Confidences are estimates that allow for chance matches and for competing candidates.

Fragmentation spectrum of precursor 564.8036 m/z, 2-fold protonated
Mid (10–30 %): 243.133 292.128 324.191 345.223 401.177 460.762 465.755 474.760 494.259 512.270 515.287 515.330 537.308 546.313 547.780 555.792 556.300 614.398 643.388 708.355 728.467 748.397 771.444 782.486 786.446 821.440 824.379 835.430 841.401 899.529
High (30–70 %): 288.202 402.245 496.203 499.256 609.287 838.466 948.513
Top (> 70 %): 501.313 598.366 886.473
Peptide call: LEDQQNIRL
Certainty: very high
Mods: none | Taxon: Homo sapiens
Peak labels: 288.202 -> y2 | 515.330 -> y4 | 643.388 -> y5 | 771.444 -> y6 | 886.473 -> y7 | 243.133 -> b2 | 841.401 -> b7 | 499.256 -> b8(2+) | 824.379 -> b7-NH3 | 555.792 -> precursor-H2O(2+)
Probably mixed in: EVISTPGVVAR (2+), giving 345.223 -> y3 | 501.313 -> y5 | 598.366 -> y6 | 786.446 -> y8 | 899.529 -> y9

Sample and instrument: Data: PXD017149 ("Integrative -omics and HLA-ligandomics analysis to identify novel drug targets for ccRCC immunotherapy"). Sample source (organism): Homo sapiens. Sample conditions: material: tumor tissue; clinical group: clear cell renal cell carcinoma; extract: HLA class I peptides (W6/32 immunoprecipitation). Take into account that no protease digestion was applied to these peptides. For these measurements the instrument was LTQ Orbitrap and fragmentation was done by CID.